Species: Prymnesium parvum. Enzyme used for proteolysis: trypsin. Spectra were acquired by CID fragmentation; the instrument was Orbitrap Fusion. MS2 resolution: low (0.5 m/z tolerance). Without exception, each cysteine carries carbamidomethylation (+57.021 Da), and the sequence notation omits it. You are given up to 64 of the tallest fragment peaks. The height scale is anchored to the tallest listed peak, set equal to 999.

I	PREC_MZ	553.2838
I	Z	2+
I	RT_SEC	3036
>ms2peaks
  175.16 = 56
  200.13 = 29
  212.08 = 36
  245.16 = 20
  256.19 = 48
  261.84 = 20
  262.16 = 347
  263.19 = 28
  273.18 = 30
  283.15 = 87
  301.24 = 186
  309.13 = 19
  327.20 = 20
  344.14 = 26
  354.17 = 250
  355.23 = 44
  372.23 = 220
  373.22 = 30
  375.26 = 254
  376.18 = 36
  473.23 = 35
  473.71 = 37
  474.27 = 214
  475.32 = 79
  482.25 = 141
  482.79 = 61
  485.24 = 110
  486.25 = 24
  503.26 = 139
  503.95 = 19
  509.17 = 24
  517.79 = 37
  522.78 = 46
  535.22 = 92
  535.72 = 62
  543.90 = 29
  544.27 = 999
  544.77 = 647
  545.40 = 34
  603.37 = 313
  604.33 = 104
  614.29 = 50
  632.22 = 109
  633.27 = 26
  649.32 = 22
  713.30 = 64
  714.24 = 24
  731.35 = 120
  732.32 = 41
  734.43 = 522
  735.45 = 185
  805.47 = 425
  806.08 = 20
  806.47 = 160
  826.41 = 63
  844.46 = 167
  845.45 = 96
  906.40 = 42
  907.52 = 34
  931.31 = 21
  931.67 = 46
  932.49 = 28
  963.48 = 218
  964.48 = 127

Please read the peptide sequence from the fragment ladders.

Precursor record: m/z 553.2838 | charge 2+ | neutral mass 1104.553 Da.

Starting from water plus a proton (19.018), the y series reads from the C-terminus:
y1 175.16: +156.14 = R
y2 262.16: +87.00 = S
y3 375.26: +113.10 = L/I
y4 474.27: +99.01 = V
y5 603.37: +129.10 = E
y6 734.43: +131.06 = M
y7 805.47: +71.04 = A
y8 906.40: +100.93 = T
y9 963.48: +57.08 = G
Taking the last y ion from MH+ leaves 142.08 = a mass that would fit A + A

b ladder, starting at 1.007 for a proton, read from the N-terminus:
b ion 200.13: +199.12 = possibly A + K/Q
b ion 301.24: +101.11 = T
b ion 372.23: +70.99 = A
b ion 503.26: +131.03 = M
b ion 632.22: +128.96 = E
b ion 731.35: +99.13 = V
b ion 844.46: +113.11 = L/I
(MH+ - H2O) less the final b ion: 243.09 = possibly D + K/Q, or E + N, or G + W, or R + S

So far the sequence reads <142.08>GTAMEVLSR, with masses in place of the unread parts. Any L could be I.

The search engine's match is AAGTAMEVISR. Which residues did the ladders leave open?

142.08 = AA (calculated 142.074)
Whole peptide: calculated 1104.560 Da, measured 1104.553.

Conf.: high, 99%
Fragment matches:
p-H2O²⁺	544.27
y6	734.43
y7	805.47
y2	262.16
y5	603.37
y3	375.26
b5-H2O	354.17
b5	372.23
y9	963.48
y4	474.27
b4	301.24
y6+i	735.45
b9	844.46
y9²⁺	482.25
b6	503.26
y9+i	964.48
b8	731.35
b6-H2O	485.24
b7	632.22
y5+i	604.33
b9+i	845.45
b4-H2O	283.15
b8-H2O	713.30
b9-H2O	826.41
y1	175.16
b7-H2O	614.29
b5-H2O+i	355.23
y8	906.40
b8+i	732.32
y10²⁺	517.79
y3+i	376.18
a4	273.18
b5+i	373.22
b3	200.13
b7+i	633.27
b6-H2O+i	486.25
b8-H2O+i	714.24
y2-NH3	245.16